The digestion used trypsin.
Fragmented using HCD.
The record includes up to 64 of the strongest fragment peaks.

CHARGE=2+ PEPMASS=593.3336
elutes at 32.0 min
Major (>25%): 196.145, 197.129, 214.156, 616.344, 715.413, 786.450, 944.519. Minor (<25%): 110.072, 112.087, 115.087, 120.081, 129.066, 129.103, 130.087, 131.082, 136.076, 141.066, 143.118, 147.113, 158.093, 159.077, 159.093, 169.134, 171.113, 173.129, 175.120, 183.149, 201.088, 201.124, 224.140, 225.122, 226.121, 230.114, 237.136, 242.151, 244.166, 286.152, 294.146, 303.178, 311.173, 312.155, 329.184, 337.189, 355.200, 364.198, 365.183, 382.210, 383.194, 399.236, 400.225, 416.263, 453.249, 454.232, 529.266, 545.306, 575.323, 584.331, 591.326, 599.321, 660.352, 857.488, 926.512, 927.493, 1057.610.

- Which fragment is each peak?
  y1 +R 175.120, y2 +Q 303.178, y3 +L 416.263, y4 +E 545.306, y5 +A 616.344, y6 +V 715.413, y7 +A 786.450, y8 +A 857.488, y9 +S 944.519, y10 +I 1057.610, b2 +QI 242.151, b3 +S 329.184, b4 +A 400.225, y1-NH3 158.093, y2-NH3 286.152, y3-NH3 399.236, y5-NH3 599.321, y9-H2O 926.512, y9-NH3 927.493, b2-H2O 224.140, b2-NH3 225.122, b3-H2O 311.173, b3-NH3 312.155, b4-H2O 382.210, b4-NH3 383.194, b5-H2O 453.249, b5-NH3 454.232, a2 214.156, precursor-H2O 2+ 584.331, internal SA-CO 131.082, internal SA-H2O 141.066, internal AV-CO 143.118, internal SA 159.077, internal AV 171.113, internal IS-CO 173.129, internal AE 201.088, internal IS 201.124, internal SAA 230.114, immonium R-NH3 112.087

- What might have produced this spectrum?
  QISAAVAELQR (high, 99%)

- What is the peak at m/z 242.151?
  The peak at m/z 242.151 belongs to b2, i.e. the first 2 residues (QI), charge 1+.